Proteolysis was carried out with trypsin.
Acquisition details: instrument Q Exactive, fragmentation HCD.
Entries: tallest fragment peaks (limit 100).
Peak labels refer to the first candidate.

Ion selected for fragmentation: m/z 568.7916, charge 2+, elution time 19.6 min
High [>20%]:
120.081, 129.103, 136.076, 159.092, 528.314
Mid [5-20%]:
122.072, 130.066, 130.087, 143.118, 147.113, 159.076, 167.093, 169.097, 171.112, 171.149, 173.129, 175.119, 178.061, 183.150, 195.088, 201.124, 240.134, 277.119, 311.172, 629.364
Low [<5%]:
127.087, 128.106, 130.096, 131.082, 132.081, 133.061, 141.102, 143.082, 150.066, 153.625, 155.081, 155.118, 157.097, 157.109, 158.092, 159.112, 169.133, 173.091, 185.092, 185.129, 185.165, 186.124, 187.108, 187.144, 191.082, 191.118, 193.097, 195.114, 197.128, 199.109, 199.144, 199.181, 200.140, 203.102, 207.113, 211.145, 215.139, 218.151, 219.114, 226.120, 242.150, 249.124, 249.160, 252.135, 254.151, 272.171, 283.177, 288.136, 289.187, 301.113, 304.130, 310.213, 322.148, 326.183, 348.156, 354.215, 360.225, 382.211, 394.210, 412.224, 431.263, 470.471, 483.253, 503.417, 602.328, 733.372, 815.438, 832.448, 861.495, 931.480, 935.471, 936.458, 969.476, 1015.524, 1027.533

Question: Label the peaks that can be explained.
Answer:
147.113 → y1 +K
218.151 → y2 +A
289.187 → y3 +A
360.225 → y4 +A
431.263 → y5 +A
528.314 → y6 +P
629.364 → y7 +T
815.438 → y8 +W
159.076 → b2 +TG
129.103 → y1-H2O
130.087 → y1-NH3
200.140 → y2-H2O
201.124 → y2-NH3
304.130 → b3-H2O
131.082 → a2
240.134 → internal-PAA
311.172 → internal-PAAA
382.211 → internal-PAAAA
136.076 → immonium Y
159.092 → immonium W

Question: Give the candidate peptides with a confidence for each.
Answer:
1) TGYWTPAAAAK: 99%